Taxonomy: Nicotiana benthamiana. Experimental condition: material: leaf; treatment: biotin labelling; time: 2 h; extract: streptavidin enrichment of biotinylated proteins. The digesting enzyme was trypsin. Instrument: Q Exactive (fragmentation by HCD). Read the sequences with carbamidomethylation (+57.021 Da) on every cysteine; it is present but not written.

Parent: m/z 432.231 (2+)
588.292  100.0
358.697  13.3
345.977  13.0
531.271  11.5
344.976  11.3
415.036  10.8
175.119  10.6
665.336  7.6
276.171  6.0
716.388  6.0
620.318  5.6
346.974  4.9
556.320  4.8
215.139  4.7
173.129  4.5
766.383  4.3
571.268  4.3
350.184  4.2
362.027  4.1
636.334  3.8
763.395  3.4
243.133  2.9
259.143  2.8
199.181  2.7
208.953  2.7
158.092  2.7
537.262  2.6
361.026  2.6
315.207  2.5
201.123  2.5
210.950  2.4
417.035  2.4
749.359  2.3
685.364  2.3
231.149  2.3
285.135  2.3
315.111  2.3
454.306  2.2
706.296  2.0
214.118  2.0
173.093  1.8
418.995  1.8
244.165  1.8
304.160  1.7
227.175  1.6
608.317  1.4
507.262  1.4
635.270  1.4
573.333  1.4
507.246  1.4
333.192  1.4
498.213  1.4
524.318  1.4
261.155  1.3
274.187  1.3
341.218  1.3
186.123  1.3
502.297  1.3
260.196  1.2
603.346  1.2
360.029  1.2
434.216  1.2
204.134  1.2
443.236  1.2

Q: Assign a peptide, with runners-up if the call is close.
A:
- FKGPCVR (0.99)

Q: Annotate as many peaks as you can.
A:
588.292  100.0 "y5"
358.697  13.3 "y6 2+"
345.977  13.0 "none"
531.271  11.5 "y4"
344.976  11.3 "none"
415.036  10.8 "none"
175.119  10.6 "y1"
665.336  7.6 "none"
276.171  6.0 "b2"
716.388  6.0 "y6"
620.318  5.6 "none"
346.974  4.9 "none"
556.320  4.8 "none"
215.139  4.7 "none"
173.129  4.5 "none"
766.383  4.3 "none"
571.268  4.3 "y5-NH3"
350.184  4.2 "y6-NH3 2+"
362.027  4.1 "none"
636.334  3.8 "none"
763.395  3.4 "none"
243.133  2.9 "none"
259.143  2.8 "b2-NH3"
199.181  2.7 "none"
208.953  2.7 "none"
158.092  2.7 "y1-NH3"
537.262  2.6 "none"
361.026  2.6 "none"
315.207  2.5 "none"
201.123  2.5 "none"
210.950  2.4 "none"
417.035  2.4 "none"
749.359  2.3 "none"
685.364  2.3 "none"
231.149  2.3 "none"
285.135  2.3 "none"
315.111  2.3 "internal-GPC"
454.306  2.2 "none"
706.296  2.0 "none"
214.118  2.0 "none"
173.093  1.8 "none"
418.995  1.8 "none"
244.165  1.8 "none"
304.160  1.7 "none"
227.175  1.6 "none"
608.317  1.4 "none"
507.262  1.4 "none"
635.270  1.4 "none"
573.333  1.4 "none"
507.246  1.4 "none"
333.192  1.4 "b3"
498.213  1.4 "none"
524.318  1.4 "none"
261.155  1.3 "none"
274.187  1.3 "y2"
341.218  1.3 "none"
186.123  1.3 "internal-KG"
502.297  1.3 "none"
260.196  1.2 "none"
603.346  1.2 "none"
360.029  1.2 "none"
434.216  1.2 "y3"
204.134  1.2 "none"
443.236  1.2 "none"

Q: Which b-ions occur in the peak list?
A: b2 and b3.